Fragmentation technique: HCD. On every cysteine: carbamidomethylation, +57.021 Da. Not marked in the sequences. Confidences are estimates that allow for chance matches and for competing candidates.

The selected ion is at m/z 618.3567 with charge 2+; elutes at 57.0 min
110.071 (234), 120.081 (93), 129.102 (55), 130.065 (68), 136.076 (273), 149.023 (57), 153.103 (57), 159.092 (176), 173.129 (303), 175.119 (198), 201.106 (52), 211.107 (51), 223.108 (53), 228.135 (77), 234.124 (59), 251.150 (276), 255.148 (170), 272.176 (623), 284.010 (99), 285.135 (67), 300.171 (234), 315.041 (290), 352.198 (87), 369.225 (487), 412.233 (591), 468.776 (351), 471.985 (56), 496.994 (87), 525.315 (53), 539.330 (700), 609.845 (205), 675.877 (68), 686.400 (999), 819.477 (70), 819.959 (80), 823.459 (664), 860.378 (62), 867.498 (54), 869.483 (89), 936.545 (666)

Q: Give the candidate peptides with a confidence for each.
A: WILHFGLPPR
Reliability: 0.99

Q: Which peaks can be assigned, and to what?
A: 110.07 [imm H], 120.08 [imm F], 159.09 [imm W], 175.12 [y1], 251.15 [internal LH], 255.15 [y2-NH3], 272.18 [y2], 285.14 [internal HF], 300.17 [b2], 352.20 [y3-NH3], 369.23 [y3], 412.23 [y7²⁺], 468.78 [y8²⁺], 525.32 [y9²⁺], 539.33 [y5], 609.85 [parent-NH3²⁺], 686.40 [y6], 823.46 [y7], 867.50 [b7], 936.55 [y8]

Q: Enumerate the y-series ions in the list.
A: y1, y2, y3, y5, y6, y7, y8 and y9.

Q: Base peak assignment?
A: The signal at m/z 686.400 is annotated y6: the last 6 residues (FGLPPR), charge 1+.

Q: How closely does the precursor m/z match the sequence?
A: The m/z should be 618.3560 in theory, so the error is +1.1 ppm.